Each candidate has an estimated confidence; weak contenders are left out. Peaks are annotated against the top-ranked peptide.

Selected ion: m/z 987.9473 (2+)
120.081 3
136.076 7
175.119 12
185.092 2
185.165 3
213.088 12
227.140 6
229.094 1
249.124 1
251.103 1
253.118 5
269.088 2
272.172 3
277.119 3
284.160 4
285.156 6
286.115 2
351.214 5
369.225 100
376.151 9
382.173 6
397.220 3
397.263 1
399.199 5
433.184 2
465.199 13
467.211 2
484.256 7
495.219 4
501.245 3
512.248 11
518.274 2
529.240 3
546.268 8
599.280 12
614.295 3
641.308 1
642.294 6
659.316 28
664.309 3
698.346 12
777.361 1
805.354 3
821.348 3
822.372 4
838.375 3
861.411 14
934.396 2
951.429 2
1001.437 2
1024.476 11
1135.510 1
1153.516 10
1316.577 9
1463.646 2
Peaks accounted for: y1 +R (175.119); y2 +P (272.172); y3 +P (369.225); y4 +D (484.256); y5 +D (599.280); y6 +V (698.346); y7 +Y (861.411); y8 +Y (1024.476); y9 +E (1153.516); y10 +Y (1316.577); y11 +F (1463.646); b2 +[Acetyl]-AL (227.140); b3 +G (284.160); b5 +NN (512.248); b6 +F (659.316); b7 +Y (822.372); b8 +E (951.429); y3-H2O (351.214); y9-H2O (1135.510); b5-NH3 (495.219); b6-H2O (641.308); b6-NH3 (642.294); b7-NH3 (805.354); b8-NH3 (934.396); internal DP-CO (185.092); internal DP (213.088); internal NN (229.094); internal LGN (285.156); internal GNN (286.115); internal LGNN (399.199); internal GNNF (433.184); imm(F) (120.081); imm(Y) (136.076)
Call: [Acetyl]-ALGNNFYEYYVDDPPR (99%)
Modified residues: acetylation on the N-terminus
Theoretical neutral mass: 1973.8796 Da
Error: +0.2 ppm
Cleavages seen: 13 of 15
Species: Homo sapiens

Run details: The sample derives from Homo sapiens. Protein digestion was performed with trypsin. Fragmentation type: HCD.